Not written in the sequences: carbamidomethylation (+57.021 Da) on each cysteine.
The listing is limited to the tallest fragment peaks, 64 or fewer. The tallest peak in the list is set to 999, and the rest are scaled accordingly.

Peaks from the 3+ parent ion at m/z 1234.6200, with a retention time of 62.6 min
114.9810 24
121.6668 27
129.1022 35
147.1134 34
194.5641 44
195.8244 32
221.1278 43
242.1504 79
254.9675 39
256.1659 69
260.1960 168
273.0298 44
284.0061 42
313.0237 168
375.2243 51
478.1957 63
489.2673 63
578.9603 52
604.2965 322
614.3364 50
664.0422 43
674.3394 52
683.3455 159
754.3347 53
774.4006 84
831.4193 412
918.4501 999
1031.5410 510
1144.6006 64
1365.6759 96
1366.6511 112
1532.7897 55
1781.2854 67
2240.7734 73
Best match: AAIQTFQNTYQVLAVTFNDTSDQIISGGIDNDIK selected as M+1
Match confidence: 90%
Elemental formula: C162H254N42O57
Theoretical neutral mass: 3699.8268 Da
Intensity explained: 75%
Source protein: U5 small nuclear ribonucleoprotein 40 kDa protein (SNRNP40, Q96DI7)
Residues: 185-218
Species: Homo sapiens
Ions assigned:
ion	m/z
y9	918.4501
y10	1031.5410
y8	831.4193
y5	604.2965
y2	260.1960
b12	1365.6759
y7	774.4006
int. IQ	242.1504
b3	256.1659
y11	1144.6006
y4	489.2673
int. TFND	478.1957
b14-NH3	1532.7897
y3	375.2243
b6-H2O	614.3364
y1-H2O	129.1022
y1	147.1134

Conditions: The specimen is from Homo sapiens. The peptides come from proteins digested with trypsin. Frag. method: HCD.